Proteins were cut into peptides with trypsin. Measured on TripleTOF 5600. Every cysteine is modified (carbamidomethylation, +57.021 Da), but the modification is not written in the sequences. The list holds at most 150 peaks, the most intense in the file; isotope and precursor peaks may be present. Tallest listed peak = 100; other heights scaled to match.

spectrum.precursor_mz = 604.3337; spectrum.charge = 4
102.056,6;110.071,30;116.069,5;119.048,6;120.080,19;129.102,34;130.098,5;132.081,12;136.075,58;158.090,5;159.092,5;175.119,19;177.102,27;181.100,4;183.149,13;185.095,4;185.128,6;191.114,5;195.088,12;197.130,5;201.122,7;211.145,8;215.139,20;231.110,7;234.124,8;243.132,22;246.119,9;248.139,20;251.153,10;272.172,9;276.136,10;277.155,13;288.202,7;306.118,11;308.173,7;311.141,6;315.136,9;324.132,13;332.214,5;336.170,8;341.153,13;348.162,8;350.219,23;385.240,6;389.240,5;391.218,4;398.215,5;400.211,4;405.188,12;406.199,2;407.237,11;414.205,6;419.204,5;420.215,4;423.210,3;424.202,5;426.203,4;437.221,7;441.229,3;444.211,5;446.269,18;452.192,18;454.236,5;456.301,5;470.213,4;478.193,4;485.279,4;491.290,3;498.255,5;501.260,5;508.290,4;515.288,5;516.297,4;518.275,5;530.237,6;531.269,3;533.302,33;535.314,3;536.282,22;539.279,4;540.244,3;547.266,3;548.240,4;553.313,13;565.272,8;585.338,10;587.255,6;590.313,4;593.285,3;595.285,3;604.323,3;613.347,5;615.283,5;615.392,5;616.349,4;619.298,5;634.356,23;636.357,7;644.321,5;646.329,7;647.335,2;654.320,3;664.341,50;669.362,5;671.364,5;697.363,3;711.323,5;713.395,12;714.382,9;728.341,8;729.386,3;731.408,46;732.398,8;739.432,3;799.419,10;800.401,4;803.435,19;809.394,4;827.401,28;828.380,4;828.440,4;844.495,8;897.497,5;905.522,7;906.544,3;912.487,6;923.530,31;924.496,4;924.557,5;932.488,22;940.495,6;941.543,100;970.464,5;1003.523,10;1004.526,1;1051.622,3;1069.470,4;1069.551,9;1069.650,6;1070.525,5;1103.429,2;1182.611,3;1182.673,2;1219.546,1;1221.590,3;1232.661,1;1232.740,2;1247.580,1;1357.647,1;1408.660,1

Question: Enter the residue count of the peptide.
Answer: 21 residues long.

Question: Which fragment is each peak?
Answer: 102.056 immonium E; 110.071 immonium H; 136.075 immonium Y; 158.090 y1-NH3; 175.119 y1; 183.149 internal-PL-CO; 195.088 internal-HG; 197.130 internal-TL-H2O; 211.145 internal-PL; 215.139 internal-TL; 243.132 internal-LE; 251.153 internal-LH; 277.155 internal-YL; 288.202 y2; 306.118 internal-HGE-H2O; 308.173 internal-LHG; 324.132 internal-HGE; 332.214 b3-H2O; 350.219 b3; 406.199 internal-YLE; 407.237 b4; 414.205 b7^2; 444.211 internal-PTSGT; 446.269 y4; 452.192 internal-HGEQ; 478.193 internal-GEQY; 508.290 a5; 515.288 y5-H2O; 518.275 b5-H2O; 533.302 y5; 535.314 y10^2; 536.282 b5; 616.349 y6-H2O; 634.356 y6; 646.329 b6-H2O; 647.335 b6-H2O iso1; 664.341 b6; 713.395 y7-H2O; 714.382 y7-NH3; 731.408 y7; 809.394 b7-H2O; 827.401 b7; 844.495 y8; 923.530 y9-H2O; 932.488 b16-H2O^2; 940.495 b8; 941.543 y9; 1051.622 y10-H2O; 1069.551 b9; 1069.650 y10; 1182.611 b10

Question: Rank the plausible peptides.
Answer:
  VLHGEQYLELYKPLPTSGTLR, 0.99

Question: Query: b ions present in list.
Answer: b3, b4, b5, b6, b7, b8, b9 and b10.